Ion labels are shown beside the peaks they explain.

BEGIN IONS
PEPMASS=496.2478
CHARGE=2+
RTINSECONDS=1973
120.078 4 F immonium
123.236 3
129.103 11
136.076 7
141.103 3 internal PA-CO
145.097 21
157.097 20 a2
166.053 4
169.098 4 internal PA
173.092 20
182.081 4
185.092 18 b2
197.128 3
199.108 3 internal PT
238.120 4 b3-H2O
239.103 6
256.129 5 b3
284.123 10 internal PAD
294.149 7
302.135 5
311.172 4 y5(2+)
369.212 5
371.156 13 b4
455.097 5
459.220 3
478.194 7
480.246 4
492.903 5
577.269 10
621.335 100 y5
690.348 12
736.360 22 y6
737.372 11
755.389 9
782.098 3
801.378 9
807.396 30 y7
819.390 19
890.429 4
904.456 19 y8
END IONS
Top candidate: SPADPTRTF
Posterior probability: 0.99
Close rivals: none close
Modifications: none | Intensity explained: 57% | Backbone bonds with an ion: 4 of 8 | Taxon: Homo sapiens | Observed mass: 990.481 Da

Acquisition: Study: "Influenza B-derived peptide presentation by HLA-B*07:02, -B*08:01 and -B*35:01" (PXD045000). Sample origin: Homo sapiens. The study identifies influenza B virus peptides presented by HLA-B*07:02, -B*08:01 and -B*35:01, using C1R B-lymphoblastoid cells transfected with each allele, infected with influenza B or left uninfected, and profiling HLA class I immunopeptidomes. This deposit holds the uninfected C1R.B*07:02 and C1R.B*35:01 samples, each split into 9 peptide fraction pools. Sample conditions: strain: C1R.B*35:01; material: B-lymphoblastoid cells; genotype: transfected with HLA-B*35:01; treatment: uninfected; extract: HLA class I peptides immunopurified with W6/32 antibody; fraction: pool 1. Digestion: none; peptides measured without protease treatment. MS instrument: Q Exactive.